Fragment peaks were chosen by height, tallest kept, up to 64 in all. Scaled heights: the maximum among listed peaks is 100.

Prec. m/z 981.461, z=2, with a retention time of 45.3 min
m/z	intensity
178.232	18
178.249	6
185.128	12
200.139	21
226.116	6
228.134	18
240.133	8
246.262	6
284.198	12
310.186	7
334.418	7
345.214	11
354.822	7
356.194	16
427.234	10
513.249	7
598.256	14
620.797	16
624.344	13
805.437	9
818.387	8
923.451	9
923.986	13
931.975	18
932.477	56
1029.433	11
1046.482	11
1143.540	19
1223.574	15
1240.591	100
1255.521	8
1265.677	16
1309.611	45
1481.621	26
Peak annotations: a2 (200.14) | b2 (228.13) | b3 (356.19) | b4 (427.23) | internal PMNLG (513.25) | y11^2 (620.80) | b6-H3PO4 (624.34) | y7 (818.39) | prec-H3PO4^2 (932.48) | y9 (1046.48) | y10 (1143.54) | y11-NH3 (1223.57) | y11 (1240.59) | y12-H3PO4 (1309.61)
Assignment: NIQAKS[+79.9663]PPPMNLGMNNR (0.99)
Modified residues: phosphorylation on S6; Explained intensity: 61%; Cleavages seen: 7 of 16; Protein: Myocyte-specific enhancer factor 2C (Mef2c, Q8CFN5); Position in protein: 235-251; Organism: Mus musculus; Neutral mass: 1960.907 Da; Stretches of unproven order: N1-I2, K5-S6, P9-M10, N11-R17

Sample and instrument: The origin of the sample is Mus musculus. Recorded for this sample: strain: C57; material: sensorimotor cortex homogenate; treatment: alpha-synuclein preformed fibrils; time: 3 months post-injection; extract: phosphopeptide enrichment (PolyMAC). enzyme=trypsin. Spectra from Orbitrap Fusion Lumos, fragmentation method HCD.